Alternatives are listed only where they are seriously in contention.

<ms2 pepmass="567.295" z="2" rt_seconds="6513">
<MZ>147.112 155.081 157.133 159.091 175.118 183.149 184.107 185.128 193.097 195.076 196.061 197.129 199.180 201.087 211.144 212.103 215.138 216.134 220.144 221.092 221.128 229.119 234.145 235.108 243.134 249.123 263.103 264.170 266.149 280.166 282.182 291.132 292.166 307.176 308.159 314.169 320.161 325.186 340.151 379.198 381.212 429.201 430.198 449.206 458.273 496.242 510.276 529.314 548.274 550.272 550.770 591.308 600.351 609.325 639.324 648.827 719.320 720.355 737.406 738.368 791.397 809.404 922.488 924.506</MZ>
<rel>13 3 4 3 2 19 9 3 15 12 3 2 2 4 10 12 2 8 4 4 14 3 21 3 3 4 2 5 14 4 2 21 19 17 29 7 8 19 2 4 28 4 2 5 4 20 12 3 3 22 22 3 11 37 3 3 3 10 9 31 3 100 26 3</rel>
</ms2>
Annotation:
y1+: 147.112
y2+: 234.145
y3+: 381.212
y4+: 496.242
y5+: 609.325
y6+: 738.368
y7+: 809.404
y8+: 922.488
y9++: 510.276
b2+: 212.103
b3+: 325.186
y2-H2O+: 216.134
y5-H2O+: 591.308
y6-H2O+: 720.355
y7-H2O+: 791.397
b2-NH3+: 195.076
b3-H2O+: 307.176
b3-NH3+: 308.159
b4-NH3+: 379.198
a2+: 184.107
internal-LA-CO: 157.133
internal-PL-CO: 183.149
internal-LA: 185.128
internal-AE: 201.087
internal-PL: 211.144
internal-EL-CO: 215.138
internal-LD: 229.119
internal-FS: 235.108
internal-EL: 243.134
internal-DF: 263.103
internal-PLA: 282.182
internal-LAE: 314.169
internal-AELD: 429.201
First choice: NPLAELDFSK (99%)
Elemental formula: C51H80N12O17
Theoretical neutral mass: 1132.5764 Da
Matched intensity: 69%
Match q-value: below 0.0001
Protein match: PLD phosphodiesterase domain-containing protein (B9G79_12495, A0A1Z3NA63)
Species: Bdellovibrio bacteriovorus
Neutral mass: 1132.575 Da
Residues the ladder does not order: none

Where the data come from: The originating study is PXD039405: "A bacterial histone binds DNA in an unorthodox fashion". Sample conditions: organism: Bdellovibrio bacteriovorus; material: cells; extract: whole cell extract; method: Q Exactive, HCD, 120 min gradient. The peptides come from proteins digested with trypsin. Spectra were acquired by HCD fragmentation.